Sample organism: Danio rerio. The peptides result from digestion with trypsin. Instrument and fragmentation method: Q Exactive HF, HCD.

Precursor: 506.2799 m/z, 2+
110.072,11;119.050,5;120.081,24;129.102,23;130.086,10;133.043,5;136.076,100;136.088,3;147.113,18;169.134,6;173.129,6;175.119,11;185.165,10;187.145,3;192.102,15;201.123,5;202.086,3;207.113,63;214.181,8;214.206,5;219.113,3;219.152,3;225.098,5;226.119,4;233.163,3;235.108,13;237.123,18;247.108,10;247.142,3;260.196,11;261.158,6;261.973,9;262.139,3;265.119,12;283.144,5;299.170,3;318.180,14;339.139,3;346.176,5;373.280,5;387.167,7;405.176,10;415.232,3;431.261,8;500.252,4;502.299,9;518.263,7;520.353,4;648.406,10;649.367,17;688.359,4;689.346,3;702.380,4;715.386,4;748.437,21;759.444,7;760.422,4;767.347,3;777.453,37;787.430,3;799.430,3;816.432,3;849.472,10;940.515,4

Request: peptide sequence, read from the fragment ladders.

Since the precursor at m/z 506.2799 has charge 2+, its neutral mass is 1010.545 Da.

y series, reading in from the C-terminus, initial value water plus a proton (19.018):
y1 147.113: +128.095 = K
y2 260.196: +113.083 = L/I
y3 373.280: +113.084 = L/I
y4 520.353: +147.073 = F
y5 648.406: +128.053 = Q
y6 777.453: +129.047 = E
y7 940.515: +163.062 = Y
Going from the last y ion to the whole peptide (MH+): 71.04 = A

The spectrum matches AYEQFIIK, whose calculated mass is 1010.544 Da. Caveat: nothing in these steps tells L from I.

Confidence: confident
Annotated peaks: 147.113 is y1 | 260.196 is y2 | 373.280 is y3 | 520.353 is y4 | 648.406 is y5 | 777.453 is y6 | 940.515 is y7 | 235.108 is b2 | 129.102 is y1-H2O | 130.086 is y1-NH3 | 759.444 is y6-H2O | 760.422 is y6-NH3 | 207.113 is a2 | 233.163 is int(FI-CO) | 261.158 is int(FI) | 387.167 is int(EQF-H2O) | 405.176 is int(EQF) | 502.299 is int(QFII) | 518.263 is int(EQFI) | 120.081 is F immonium | 136.076 is Y immonium